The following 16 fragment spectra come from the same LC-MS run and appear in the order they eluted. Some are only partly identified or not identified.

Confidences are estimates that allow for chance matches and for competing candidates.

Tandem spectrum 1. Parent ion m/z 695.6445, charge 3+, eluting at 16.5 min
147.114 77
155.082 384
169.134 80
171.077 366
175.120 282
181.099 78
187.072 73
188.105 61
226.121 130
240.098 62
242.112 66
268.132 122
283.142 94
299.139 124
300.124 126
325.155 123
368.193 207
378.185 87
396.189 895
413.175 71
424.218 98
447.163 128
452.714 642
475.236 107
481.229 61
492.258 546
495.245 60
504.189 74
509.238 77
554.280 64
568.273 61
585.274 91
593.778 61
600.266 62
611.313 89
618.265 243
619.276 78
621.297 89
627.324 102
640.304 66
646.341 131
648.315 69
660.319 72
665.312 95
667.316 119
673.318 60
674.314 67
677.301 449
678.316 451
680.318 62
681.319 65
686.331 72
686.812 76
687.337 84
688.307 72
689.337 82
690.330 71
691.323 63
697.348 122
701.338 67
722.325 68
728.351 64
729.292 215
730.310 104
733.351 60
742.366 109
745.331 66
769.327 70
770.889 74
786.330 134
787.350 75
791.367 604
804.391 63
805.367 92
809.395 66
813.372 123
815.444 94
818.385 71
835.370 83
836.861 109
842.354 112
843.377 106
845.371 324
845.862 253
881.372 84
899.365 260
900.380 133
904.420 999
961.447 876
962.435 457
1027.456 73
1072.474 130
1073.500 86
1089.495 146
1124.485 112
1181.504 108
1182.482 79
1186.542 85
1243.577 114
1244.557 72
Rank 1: GPP(ox)GAP(ox)GEM(ox)GPQGP(ox)P(ox)GEP(ox)GFR
Match confidence: 0.65
Ions assigned: b2 = 155.08; int(P(ox)G) = 171.08; y1 = 175.12; int(GE) = 187.07; int(PQ) = 226.12; b3 = 268.13; int(GPQ) = 283.14; int(QGP(ox)) = 299.14; b4 = 325.16; a5 = 368.19; b5-H2O = 378.19; b5 = 396.19; y8^2 = 452.71; y4-NH3 = 475.24; y9^2 = 481.23; y4 = 492.26; b6 = 509.24; y11-NH3^2 = 585.27; y11^2 = 593.78; y5 = 621.30; y6-H2O = 660.32; b8-H2O = 677.30; y6 = 678.32; y13-H2O^2 = 686.81; y7 = 791.37; y16-CH4SO^2 = 813.37; y16-NH3^2 = 836.86; b9 = 842.35; y16^2 = 845.37; b10 = 899.37; y18-H2O^2 = 900.38; y8 = 904.42; y9 = 961.45; y10-NH3 = 1072.47; y10 = 1089.50; b12 = 1124.49; b13 = 1181.50; y11 = 1186.54; y12 = 1243.58

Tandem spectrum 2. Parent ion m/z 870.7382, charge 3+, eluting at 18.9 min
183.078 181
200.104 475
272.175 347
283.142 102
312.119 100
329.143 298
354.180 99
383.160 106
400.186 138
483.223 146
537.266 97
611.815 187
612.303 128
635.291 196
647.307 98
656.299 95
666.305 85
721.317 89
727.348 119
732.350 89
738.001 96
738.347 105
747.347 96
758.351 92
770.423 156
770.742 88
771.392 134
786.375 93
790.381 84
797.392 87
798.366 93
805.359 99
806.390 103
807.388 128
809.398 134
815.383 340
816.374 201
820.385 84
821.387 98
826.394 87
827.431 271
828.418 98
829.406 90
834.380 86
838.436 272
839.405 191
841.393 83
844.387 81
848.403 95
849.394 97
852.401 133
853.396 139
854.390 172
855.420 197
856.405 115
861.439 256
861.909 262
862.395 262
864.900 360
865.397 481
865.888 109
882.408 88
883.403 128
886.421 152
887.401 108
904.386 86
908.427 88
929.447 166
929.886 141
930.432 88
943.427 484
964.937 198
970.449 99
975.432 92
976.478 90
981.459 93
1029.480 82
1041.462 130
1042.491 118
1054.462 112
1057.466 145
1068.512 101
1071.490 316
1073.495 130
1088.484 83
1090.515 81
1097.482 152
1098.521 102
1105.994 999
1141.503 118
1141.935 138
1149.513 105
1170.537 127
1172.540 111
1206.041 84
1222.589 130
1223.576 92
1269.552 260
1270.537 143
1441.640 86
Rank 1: no peptide assigned

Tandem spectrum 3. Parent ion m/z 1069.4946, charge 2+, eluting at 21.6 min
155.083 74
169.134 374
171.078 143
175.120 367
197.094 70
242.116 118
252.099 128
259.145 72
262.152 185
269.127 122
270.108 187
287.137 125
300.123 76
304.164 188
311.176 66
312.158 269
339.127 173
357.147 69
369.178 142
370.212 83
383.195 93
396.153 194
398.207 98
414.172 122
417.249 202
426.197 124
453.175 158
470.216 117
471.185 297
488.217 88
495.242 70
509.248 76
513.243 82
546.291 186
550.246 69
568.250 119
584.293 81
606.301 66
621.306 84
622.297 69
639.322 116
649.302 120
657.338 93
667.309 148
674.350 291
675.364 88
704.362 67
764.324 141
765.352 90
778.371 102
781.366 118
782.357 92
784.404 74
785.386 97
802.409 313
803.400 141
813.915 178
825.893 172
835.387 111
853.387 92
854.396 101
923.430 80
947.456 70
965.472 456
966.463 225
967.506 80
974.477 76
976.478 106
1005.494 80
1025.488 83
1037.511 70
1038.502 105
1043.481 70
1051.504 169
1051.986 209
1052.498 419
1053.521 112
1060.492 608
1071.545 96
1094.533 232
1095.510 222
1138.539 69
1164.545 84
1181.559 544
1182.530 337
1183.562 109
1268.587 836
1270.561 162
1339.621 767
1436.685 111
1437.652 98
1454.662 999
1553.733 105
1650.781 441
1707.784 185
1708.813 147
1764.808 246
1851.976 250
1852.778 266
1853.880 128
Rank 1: unknown

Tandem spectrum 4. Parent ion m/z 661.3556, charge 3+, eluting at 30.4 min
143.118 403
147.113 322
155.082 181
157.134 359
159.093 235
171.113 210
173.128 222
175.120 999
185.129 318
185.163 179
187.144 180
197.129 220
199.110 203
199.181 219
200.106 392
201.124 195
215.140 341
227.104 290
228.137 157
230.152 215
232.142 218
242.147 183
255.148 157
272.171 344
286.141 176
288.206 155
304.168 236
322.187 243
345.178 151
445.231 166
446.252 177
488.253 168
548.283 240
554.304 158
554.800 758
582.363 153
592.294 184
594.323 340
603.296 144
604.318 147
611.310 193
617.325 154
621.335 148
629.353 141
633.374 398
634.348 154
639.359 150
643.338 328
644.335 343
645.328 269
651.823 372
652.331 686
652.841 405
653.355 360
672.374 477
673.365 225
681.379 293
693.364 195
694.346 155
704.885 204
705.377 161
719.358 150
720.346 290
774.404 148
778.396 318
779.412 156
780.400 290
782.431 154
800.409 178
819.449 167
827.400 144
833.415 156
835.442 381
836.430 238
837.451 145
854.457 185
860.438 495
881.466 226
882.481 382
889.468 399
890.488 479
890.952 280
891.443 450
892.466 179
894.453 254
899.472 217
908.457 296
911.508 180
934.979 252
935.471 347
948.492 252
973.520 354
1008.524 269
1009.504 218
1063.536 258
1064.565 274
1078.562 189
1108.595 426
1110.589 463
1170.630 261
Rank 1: IAQNFGLQHLSSGH(cam)FLR
Match confidence: 0.65
Ions assigned: a2 = 157.13; y1 = 175.12; b2 = 185.13; y2 = 288.21; int(LSSG) = 345.18; y10-NH3^2 = 611.31; y4 = 629.35; y12^2 = 704.89; b14^2 = 774.40; y13^2 = 778.40; y14^2 = 835.44; b8-H2O = 854.46; y7 = 860.44; y15-NH3^2 = 890.95; y15^2 = 899.47; y16^2 = 934.98; y8 = 973.52; b9 = 1009.50; y9 = 1110.59

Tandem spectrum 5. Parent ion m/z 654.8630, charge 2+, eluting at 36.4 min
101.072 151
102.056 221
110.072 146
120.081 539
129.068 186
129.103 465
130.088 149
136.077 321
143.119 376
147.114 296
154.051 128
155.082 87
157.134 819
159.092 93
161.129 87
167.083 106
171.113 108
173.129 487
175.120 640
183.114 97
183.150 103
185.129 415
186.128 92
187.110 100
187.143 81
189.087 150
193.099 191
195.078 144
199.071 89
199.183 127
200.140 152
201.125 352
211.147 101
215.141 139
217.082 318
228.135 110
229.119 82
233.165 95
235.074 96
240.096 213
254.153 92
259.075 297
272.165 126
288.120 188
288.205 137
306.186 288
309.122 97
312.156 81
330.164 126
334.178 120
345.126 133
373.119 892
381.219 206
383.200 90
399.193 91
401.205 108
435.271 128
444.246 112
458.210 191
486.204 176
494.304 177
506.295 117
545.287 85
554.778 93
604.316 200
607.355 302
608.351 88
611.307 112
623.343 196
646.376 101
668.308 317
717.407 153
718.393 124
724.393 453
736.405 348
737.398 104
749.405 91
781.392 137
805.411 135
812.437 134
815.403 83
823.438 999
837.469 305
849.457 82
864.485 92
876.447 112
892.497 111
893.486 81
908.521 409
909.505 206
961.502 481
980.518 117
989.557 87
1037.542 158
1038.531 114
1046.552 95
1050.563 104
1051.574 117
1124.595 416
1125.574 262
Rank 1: not identified

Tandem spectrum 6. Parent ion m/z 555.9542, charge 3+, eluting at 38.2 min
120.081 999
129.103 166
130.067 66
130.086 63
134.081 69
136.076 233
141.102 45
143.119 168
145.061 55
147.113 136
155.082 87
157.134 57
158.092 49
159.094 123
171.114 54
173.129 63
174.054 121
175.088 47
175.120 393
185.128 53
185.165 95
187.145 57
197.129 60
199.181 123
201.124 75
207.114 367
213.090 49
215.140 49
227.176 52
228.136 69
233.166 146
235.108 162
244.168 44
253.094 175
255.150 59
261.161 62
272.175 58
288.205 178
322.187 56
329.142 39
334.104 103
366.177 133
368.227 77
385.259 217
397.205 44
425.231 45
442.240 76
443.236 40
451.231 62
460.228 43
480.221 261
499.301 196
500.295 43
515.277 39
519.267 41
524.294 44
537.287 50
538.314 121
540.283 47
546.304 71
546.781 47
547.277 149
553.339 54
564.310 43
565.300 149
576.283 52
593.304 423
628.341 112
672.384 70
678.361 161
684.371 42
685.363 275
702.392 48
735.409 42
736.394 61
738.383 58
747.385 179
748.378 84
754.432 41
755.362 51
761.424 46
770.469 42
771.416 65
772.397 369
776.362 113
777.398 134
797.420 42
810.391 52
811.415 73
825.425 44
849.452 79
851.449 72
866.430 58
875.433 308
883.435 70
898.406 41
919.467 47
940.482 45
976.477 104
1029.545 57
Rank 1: DHINLPGFSGQ(deam)NPLR
Match confidence: 0.95
Ions assigned: immonium F = 120.08; int(SG) = 145.06; int(PG) = 155.08; y1-NH3 = 158.09; y1 = 175.12; int(FS-CO) = 207.11; int(IN) = 228.14; int(FS) = 235.11; b2 = 253.09; y2 = 288.21; b3 = 366.18; y3-NH3 = 368.23; y3 = 385.26; y8-H2O^2 = 451.23; b4 = 480.22; y4 = 499.30; b5-NH3 = 576.28; b5 = 593.30; y5 = 628.34; y6 = 685.36; b7 = 747.39; y7-NH3 = 755.36; y7 = 772.40; y8 = 919.47; y9 = 976.48

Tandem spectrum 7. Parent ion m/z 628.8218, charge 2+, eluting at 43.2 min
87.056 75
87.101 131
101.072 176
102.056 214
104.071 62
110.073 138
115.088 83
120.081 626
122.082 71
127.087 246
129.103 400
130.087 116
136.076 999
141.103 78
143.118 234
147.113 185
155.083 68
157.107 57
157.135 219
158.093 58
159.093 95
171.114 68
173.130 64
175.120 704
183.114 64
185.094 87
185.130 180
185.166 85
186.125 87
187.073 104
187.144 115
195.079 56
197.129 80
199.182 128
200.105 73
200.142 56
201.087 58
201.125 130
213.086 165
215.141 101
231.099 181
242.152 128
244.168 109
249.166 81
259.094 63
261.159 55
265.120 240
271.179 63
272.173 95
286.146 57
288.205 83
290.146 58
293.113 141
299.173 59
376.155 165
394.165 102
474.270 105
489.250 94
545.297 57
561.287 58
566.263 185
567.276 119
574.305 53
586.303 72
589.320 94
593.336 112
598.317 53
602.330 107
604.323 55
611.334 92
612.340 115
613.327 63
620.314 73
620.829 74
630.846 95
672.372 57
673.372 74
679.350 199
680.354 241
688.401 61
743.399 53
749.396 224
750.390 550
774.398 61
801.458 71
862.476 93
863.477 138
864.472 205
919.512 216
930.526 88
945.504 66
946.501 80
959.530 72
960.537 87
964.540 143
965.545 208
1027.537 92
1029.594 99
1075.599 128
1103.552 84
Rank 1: ETYLAILM(diox)DR
Match confidence: 0.90
Ions assigned: a1 = 102.06; immonium Y = 136.08; y1-NH3 = 158.09; y1 = 175.12; b2-H2O = 213.09; b2 = 231.10; y2 = 290.15; b3-H2O = 376.16; b3 = 394.17; y4 = 566.26; parent-NH3^2 = 620.31; b6-H2O = 673.37; y5 = 679.35; y6 = 750.39; y7 = 863.48

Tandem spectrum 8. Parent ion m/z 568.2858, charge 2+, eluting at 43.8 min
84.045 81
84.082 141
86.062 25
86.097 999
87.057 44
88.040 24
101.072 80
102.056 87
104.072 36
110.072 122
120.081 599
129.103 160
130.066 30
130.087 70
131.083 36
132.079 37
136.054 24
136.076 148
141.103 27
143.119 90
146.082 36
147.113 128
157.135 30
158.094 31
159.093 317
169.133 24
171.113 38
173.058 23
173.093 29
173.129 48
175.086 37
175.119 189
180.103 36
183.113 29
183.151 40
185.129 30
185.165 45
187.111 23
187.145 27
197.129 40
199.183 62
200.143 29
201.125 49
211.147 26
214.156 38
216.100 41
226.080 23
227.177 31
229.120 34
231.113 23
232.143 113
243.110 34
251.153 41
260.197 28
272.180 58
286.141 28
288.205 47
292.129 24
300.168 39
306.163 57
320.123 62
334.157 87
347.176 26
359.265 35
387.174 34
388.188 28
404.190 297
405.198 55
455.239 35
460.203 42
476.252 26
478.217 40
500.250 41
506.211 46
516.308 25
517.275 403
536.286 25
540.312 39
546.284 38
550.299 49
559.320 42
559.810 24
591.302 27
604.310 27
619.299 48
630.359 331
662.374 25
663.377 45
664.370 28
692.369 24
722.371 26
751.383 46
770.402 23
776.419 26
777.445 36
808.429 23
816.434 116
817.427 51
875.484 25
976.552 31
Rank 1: GDFWLLGD(cam)R
Match confidence: 0.75
Ions assigned: immonium L/I = 86.10; immonium D = 88.04; immonium F = 120.08; int(LG-CO) = 143.12; y1-NH3 = 158.09; immonium W = 159.09; int(LG) = 171.11; b2 = 173.06; y1 = 175.12; int(LL-CO) = 199.18; int(LL) = 227.18; a3 = 292.13; int(FW-CO) = 306.16; b3 = 320.12; int(FW) = 334.16; y3 = 404.19; y4-NH3 = 500.25; b4 = 506.21; y4 = 517.28; b5 = 619.30; y5 = 630.36; y6 = 816.43

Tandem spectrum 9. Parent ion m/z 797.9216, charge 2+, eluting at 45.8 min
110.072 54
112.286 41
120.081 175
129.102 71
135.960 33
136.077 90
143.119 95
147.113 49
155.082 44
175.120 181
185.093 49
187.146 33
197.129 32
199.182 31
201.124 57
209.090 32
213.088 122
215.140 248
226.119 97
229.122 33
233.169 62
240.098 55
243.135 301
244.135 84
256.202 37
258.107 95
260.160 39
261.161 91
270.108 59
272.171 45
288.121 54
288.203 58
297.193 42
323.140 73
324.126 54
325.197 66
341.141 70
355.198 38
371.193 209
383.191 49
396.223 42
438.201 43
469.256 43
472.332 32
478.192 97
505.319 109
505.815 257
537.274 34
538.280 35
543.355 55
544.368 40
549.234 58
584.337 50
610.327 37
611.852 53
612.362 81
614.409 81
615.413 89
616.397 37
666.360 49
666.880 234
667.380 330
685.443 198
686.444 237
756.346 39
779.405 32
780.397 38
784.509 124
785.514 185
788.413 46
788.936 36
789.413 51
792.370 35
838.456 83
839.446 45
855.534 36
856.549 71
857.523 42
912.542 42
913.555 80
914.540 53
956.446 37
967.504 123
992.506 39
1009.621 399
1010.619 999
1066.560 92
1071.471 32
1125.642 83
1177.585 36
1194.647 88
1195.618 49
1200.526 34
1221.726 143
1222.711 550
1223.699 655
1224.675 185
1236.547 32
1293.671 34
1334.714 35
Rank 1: EGTIQVQGQ(deam)ALFFR
Match confidence: 0.35
Runners-up: EGTIQVQ(deam)GQALFFR (prob. 0.25)
Localization is not certain.
Ions assigned, taking the likeliest candidate: immonium F = 120.08; y1 = 175.12; b3-H2O = 270.11; b3 = 288.12; b4-H2O = 383.19; y3 = 469.26; b6-H2O = 610.33; parent-NH3^2 = 789.41; y7 = 839.45; y8 = 967.50

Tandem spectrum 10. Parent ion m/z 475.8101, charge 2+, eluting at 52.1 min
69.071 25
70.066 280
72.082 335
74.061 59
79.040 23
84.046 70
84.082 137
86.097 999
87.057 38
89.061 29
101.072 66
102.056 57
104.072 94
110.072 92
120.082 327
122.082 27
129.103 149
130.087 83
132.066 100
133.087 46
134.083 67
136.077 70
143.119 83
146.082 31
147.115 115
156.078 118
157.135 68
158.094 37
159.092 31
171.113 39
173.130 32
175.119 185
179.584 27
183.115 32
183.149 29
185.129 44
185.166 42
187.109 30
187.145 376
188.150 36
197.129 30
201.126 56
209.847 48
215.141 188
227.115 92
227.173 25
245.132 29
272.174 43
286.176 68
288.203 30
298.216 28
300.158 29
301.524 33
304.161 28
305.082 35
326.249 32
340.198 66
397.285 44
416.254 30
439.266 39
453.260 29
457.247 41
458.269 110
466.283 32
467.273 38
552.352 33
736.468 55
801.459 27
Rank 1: TLALLVLAH
Match confidence: 0.90
Ions assigned: immonium V = 72.08; a1 = 74.06; immonium L/I = 86.10; immonium H = 110.07; y1 = 156.08; int(LA-CO) = 157.14; int(LA) = 185.13; a2 = 187.15; a2 13C = 188.15; b2-H2O = 197.13; b2 = 215.14; y2 = 227.12; b3 = 286.18; y3 = 340.20; y4 = 439.27; y5 = 552.35; y7 = 736.47

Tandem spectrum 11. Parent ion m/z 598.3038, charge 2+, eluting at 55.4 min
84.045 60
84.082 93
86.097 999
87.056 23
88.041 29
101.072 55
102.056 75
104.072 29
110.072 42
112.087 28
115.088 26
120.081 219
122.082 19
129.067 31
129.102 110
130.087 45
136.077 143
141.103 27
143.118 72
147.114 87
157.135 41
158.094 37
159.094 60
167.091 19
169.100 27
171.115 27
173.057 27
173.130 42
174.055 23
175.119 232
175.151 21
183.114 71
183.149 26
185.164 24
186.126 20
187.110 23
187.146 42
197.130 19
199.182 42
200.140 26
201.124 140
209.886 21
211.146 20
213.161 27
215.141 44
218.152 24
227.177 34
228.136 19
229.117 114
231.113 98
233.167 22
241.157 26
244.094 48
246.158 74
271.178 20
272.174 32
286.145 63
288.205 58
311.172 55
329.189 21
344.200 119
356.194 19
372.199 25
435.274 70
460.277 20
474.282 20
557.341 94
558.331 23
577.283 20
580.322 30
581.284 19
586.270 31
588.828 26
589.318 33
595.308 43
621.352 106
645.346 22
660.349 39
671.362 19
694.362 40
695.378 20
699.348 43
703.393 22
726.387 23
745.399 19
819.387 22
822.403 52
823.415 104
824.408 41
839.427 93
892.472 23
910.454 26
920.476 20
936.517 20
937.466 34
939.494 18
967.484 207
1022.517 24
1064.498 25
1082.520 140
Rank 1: LDGAW(diox)WFLR
Match confidence: 0.90
Ions assigned: immonium L/I = 86.10; immonium D = 88.04; int(GA-CO) = 101.07; immonium R-NH3 = 112.09; immonium F = 120.08; int(GA) = 129.07; y1-NH3 = 158.09; immonium W = 159.09; int(DG) = 173.06; y1 = 175.12; a2 = 201.12; b2 = 229.12; int(DGA) = 244.09; y2-NH3 = 271.18; b3 = 286.15; y2 = 288.21; y3 = 435.27; y4 = 621.35; y5-NH3 = 822.40; y5 = 839.43; y6 = 910.45; y7 = 967.48; y8-H2O = 1064.50; y8 = 1082.52

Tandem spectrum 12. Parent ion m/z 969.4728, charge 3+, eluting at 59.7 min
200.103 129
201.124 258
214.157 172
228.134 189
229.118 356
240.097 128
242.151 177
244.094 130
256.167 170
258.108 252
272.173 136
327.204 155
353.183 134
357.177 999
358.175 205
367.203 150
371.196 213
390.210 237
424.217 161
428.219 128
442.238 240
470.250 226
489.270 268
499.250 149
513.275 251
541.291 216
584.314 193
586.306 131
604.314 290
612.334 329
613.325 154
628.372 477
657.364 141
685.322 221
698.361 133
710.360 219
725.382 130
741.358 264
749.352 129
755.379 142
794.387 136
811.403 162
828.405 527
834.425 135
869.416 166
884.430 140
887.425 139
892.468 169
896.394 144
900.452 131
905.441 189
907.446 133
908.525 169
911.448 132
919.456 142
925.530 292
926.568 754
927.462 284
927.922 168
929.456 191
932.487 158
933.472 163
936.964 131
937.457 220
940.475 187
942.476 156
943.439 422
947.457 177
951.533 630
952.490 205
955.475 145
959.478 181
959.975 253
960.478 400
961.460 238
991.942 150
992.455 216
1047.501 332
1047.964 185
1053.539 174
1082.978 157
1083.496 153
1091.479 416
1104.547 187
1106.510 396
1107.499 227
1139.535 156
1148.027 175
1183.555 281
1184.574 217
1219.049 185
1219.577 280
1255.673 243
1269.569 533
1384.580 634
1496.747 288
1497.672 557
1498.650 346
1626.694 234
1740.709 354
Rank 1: VEQIAAIAQELNELDYYDSHN(deam)VNTR
Match confidence: 0.98
Ions assigned: a2 = 201.12; b2 = 229.12; int(IAA) = 256.17; int(AAIA) = 327.20; b3 = 357.18; y3 = 390.21; y4 = 489.27; b5 = 541.29; y5-H2O = 586.31; y5 = 604.31; b6 = 612.33; y6 = 741.36; y7 = 828.41; y8 = 943.44; y16^2 = 991.94; b10 = 1053.54; y18-NH3^2 = 1082.98; y18^2 = 1091.48; y19-NH3^2 = 1139.54; y19^2 = 1148.03; y20^2 = 1183.56; y21^2 = 1219.05; y10 = 1269.57; y11 = 1384.58; y12 = 1497.67; y13 = 1626.69

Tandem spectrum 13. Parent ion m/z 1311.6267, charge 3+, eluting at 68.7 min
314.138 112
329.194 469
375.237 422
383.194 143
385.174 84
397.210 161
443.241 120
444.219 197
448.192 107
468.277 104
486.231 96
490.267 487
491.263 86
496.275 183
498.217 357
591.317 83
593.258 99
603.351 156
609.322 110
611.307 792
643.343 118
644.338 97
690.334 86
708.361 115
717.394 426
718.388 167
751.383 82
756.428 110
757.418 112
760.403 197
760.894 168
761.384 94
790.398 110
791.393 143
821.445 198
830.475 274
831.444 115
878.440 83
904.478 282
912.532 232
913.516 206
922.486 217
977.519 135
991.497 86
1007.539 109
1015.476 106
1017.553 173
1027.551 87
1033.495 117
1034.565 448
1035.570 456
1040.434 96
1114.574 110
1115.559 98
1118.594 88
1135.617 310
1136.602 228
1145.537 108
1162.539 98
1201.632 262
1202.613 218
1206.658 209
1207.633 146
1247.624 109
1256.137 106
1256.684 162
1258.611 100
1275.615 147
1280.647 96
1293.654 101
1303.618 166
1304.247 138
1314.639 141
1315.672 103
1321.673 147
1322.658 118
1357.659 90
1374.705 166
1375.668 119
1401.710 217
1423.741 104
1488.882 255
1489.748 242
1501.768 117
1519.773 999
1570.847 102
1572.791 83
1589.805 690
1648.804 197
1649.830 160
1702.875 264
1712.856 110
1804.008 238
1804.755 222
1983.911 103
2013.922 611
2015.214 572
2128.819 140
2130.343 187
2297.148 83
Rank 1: ESPLSLYNEELVSM(ox)NVQGDYEPTDATGFININ(deam)SLR
Match confidence: 0.99
Ions assigned: b3 = 314.14; y3 = 375.24; int(PTDA) = 385.17; int(VSM(ox)N) = 448.19; y4 = 490.27; y5 = 603.35; b6-H2O = 609.32; y6 = 717.39; y14-H2O^2 = 751.38; y14^2 = 760.40; b7 = 790.40; y7 = 830.48; b9-H2O = 1015.48; y9-NH3 = 1017.55; b9 = 1033.50; y9 = 1034.57; y9 13C = 1035.57; y10-NH3 = 1118.59; y10 = 1135.62; b10 = 1162.54; y11 = 1206.66; a11 = 1247.62; b11-NH3 = 1258.61; b11 = 1275.62; y12 = 1321.67; b12-NH3 = 1357.66; b12 = 1374.71; y14-H2O = 1501.77; y14 = 1519.77; y15 = 1648.80; y18 = 1983.91

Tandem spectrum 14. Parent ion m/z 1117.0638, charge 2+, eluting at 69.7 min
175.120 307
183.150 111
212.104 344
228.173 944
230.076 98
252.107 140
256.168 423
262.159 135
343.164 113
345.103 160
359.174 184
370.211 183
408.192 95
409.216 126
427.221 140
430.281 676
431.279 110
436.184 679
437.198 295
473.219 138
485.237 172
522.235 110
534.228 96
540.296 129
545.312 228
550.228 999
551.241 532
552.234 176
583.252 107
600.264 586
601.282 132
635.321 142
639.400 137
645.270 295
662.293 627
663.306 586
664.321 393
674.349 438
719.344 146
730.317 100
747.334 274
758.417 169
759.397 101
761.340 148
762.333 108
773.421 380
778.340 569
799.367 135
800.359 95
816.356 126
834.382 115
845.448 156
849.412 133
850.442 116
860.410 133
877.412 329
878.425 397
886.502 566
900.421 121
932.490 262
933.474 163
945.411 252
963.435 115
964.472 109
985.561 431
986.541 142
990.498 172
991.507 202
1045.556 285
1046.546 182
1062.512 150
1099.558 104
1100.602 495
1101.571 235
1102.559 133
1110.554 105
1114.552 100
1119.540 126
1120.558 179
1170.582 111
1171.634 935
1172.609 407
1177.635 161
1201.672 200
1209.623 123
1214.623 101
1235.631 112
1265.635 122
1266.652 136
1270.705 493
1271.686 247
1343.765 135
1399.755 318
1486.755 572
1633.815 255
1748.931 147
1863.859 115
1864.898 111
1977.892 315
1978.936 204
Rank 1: (cam)-VVNDDFSEVADVLVEDGVVR
Match confidence: 0.70
Ions assigned: y1 = 175.12; a2 = 228.17; b2 = 256.17; int(NDD) = 345.10; b3 = 370.21; y4 = 430.28; b4 = 485.24; y5 = 545.31; b5 = 600.26; y6 = 674.35; a6 = 719.34; b6-NH3 = 730.32; b6 = 747.33; y7 = 773.42; b7-H2O = 816.36; y8 = 886.50; b8-H2O = 945.41; y9 = 985.56; y10 = 1100.60; y11 = 1171.63; y12 = 1270.71; y13 = 1399.76

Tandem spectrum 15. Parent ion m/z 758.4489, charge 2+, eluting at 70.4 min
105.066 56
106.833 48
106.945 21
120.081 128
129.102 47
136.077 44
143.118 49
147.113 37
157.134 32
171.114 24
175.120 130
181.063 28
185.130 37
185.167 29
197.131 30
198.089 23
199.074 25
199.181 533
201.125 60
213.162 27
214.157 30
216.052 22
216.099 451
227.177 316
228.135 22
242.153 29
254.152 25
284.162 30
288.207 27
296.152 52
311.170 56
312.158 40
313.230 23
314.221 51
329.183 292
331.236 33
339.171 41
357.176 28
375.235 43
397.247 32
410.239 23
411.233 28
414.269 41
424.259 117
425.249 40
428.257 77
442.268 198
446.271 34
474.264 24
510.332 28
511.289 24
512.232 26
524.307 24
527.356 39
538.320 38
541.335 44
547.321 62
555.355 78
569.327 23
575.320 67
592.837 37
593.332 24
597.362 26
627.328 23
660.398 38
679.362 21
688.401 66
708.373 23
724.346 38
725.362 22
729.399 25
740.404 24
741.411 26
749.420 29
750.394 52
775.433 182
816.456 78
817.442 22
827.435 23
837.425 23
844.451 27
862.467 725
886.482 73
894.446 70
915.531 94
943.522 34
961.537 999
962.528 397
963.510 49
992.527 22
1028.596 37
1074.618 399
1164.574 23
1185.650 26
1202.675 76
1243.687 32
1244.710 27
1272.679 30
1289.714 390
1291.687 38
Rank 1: LISQIVSSIT(fo)ASLR
Match confidence: 0.70
Runners-up: LISQIVSS(fo)ITASLR (prob. 0.15)
Localization is not certain.
Ions assigned, taking the likeliest candidate: y1 = 175.12; int(IV-CO) = 185.17; int(SQ-H2O) = 198.09; a2 = 199.18; int(IS) = 201.13; int(IV) = 213.16; int(QI-CO) = 214.16; int(SQ) = 216.10; b2 = 227.18; int(QI) = 242.15; y2 = 288.21; int(ISQ) = 329.18; y3 = 375.24; b4-H2O = 424.26; b4 = 442.27; y4 = 446.27; a5 = 527.36; b5-NH3 = 538.32; b5 = 555.36; y5 = 575.32; y11-H2O^2 = 592.84; y11-NH3^2 = 593.33; y6 = 688.40; y7 = 775.43; y8-H2O = 844.45; y8 = 862.47; y9-H2O = 943.52; y9 = 961.54; y10 = 1074.62; y11-NH3 = 1185.65; y11 = 1202.68; y12-NH3 = 1272.68; y12 = 1289.71

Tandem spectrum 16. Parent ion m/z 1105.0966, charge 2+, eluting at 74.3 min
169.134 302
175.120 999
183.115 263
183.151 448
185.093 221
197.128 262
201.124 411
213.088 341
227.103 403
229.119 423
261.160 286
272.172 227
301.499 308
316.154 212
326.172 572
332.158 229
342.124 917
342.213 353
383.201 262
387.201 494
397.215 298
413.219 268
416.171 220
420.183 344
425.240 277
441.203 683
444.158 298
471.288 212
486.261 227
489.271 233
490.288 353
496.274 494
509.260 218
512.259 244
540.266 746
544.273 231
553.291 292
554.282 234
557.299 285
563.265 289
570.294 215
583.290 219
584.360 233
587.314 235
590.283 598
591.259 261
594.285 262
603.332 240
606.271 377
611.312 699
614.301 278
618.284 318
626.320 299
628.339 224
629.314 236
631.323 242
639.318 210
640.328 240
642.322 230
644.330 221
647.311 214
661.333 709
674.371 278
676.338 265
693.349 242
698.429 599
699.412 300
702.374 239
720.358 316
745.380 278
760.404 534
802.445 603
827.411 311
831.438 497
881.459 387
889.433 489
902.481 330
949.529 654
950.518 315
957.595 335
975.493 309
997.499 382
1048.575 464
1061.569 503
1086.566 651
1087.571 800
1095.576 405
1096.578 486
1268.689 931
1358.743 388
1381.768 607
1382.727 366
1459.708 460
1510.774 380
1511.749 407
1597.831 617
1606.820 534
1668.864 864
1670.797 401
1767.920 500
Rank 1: DPEVVASELGYVFQAITLTR at M+1
Match confidence: 0.99
Ions assigned: y1 = 175.12; a2 = 185.09; b2 = 213.09; int(PEV) = 326.17; b3 = 342.12; int(PEVV) = 425.24; b4 = 441.20; int(PEVVA) = 496.27; b5 = 540.27; b6 = 611.31; y8 = 949.53; b10 = 997.50; parent-H2O^2 = 1095.58; y11 = 1268.69; y12 = 1381.77; y14 = 1597.83; y15 = 1668.86

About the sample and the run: Material from Homo sapiens was analysed. Cleaved with trypsin. Instrument = Q Exactive HF; fragmentation = HCD.